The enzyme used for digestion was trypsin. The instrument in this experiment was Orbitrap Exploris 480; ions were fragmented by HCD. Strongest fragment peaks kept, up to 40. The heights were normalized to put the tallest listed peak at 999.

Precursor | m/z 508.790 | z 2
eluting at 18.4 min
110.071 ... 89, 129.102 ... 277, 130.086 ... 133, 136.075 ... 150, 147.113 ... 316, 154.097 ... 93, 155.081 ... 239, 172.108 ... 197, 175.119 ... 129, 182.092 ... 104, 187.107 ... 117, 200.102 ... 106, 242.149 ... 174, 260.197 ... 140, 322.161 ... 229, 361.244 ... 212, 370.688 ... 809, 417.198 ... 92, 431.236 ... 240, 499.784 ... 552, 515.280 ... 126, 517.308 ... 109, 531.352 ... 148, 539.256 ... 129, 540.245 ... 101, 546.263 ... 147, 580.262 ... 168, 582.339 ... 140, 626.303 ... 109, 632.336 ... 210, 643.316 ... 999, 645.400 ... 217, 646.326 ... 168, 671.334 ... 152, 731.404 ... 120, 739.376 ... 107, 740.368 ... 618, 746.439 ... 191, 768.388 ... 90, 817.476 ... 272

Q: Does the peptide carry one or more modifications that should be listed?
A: Nope.

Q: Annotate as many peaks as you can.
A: 147.113: y1, 260.197: y2, 361.244: y3, 531.352: y5, 746.439: y7, 817.476: y8, 200.102: b2, 129.102: y1-18, 130.086: y1-17, 182.092: b2-18, 539.256: b6-18, 540.245: b6-17, 739.376: b8-18, 172.108: a2, 499.784: parent-18^2

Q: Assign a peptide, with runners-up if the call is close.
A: QAATNAVTLK, probability 99%

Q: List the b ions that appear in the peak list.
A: b2.

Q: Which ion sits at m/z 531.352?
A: m/z 531.352 is y5: the last 5 residues (AVTLK), charge 1+.

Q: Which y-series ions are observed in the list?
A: y1, y2, y3, y5, y7 and y8.

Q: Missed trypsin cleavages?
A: It has none.